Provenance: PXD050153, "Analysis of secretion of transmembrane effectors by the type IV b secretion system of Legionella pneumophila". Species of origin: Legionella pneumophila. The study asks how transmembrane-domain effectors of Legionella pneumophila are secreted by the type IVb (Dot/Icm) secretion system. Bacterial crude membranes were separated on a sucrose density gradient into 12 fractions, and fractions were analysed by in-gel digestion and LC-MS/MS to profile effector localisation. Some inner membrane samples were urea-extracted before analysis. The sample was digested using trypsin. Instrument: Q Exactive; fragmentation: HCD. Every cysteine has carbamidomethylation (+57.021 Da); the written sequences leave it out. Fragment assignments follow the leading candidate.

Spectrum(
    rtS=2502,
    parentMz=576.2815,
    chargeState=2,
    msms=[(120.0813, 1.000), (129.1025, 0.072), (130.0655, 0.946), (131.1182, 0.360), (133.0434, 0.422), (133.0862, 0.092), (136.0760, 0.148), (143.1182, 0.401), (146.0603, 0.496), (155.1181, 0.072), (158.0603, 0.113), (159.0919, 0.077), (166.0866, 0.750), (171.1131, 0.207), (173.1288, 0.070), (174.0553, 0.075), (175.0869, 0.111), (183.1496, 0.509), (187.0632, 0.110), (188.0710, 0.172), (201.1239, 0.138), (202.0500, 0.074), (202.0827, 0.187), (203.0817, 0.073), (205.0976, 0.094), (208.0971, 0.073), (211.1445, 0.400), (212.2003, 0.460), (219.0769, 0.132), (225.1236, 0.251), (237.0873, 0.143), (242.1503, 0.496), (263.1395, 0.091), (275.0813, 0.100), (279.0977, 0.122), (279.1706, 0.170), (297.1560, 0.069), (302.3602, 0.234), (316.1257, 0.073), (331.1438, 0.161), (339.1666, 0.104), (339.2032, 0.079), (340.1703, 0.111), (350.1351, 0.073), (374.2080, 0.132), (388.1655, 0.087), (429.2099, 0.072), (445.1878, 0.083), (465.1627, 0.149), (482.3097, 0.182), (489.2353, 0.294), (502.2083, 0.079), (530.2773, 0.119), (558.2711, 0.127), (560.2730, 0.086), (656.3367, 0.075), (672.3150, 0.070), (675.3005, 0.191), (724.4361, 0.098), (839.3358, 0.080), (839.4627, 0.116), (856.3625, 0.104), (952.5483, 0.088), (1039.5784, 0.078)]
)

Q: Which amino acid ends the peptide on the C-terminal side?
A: Phenylalanine, written F.

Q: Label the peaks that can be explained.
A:
120.0813: immonium F
133.0434: immonium C(cam)
143.1182: a2
166.0866: y1
171.1131: b2
275.0813: internal CGG
279.1706: y2
316.1257: internal NSN
331.1438: b3
388.1655: b4
429.2099: internal LNSN
445.1878: b5
530.2773: a6
558.2711: b6
672.3150: b7
856.3625: b9-NH3

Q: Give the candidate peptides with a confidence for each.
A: GLCGGLNSNLF
Confidence: 99%
Competing matches: none in contention

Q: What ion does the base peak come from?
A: m/z 120.0813 is identified as immonium F, representing the immonium ion of phenylalanine.